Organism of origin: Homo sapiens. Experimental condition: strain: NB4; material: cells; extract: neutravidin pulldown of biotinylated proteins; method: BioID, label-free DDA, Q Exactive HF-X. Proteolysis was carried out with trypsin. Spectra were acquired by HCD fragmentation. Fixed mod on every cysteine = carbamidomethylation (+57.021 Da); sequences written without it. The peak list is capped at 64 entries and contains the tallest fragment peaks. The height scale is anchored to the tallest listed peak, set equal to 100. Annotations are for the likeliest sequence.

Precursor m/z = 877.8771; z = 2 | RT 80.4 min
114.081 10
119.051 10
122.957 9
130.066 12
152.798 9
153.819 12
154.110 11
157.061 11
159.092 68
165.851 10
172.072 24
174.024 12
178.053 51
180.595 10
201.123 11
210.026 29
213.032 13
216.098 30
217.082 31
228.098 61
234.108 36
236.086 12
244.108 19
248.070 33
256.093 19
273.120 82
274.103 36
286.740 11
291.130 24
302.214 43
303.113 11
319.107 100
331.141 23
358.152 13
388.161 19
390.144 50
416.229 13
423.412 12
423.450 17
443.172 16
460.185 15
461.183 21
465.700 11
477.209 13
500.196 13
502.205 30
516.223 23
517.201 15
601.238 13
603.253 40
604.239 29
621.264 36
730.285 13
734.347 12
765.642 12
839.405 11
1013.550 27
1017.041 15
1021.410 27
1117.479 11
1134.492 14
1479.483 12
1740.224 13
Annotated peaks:
* 234.108 = y2
* 291.130 = y3
* 477.209 = y4
* 621.264 = y6
* 734.347 = y7
* 248.070 = b2
* 319.107 = b3
* 390.144 = b4
* 461.183 = b5
* 1021.410 = b10
* 1134.492 = b11
* 216.098 = y2-18
* 217.082 = y2-17
* 273.120 = y3-18
* 274.103 = y3-17
* 460.185 = y4-17
* 516.223 = y5-18
* 517.201 = y5-17
* 603.253 = y6-18
* 604.239 = y6-17
* 443.172 = b5-18
* 500.196 = b6-18
* 601.238 = b7-18
* 730.285 = b8-18
* 172.072 = GN internal
* 201.123 = IS internal
* 244.108 = GW internal
* 303.113 = CAA internal
* 331.141 = SGW internal
* 358.152 = WGN internal
* 388.161 = SGWG internal
* 159.092 = Imm-W
Proposed peptides:
#1 SCAAAGTECLISGWGNT	0.99
Elemental formula: C71H111N21O27S2
Share of listed intensity explained: 63%
Measured neutral mass: 1753.740 Da
Order not fixed by the main ion series: S1-C2, G6-L10, S12-G13, N16-T17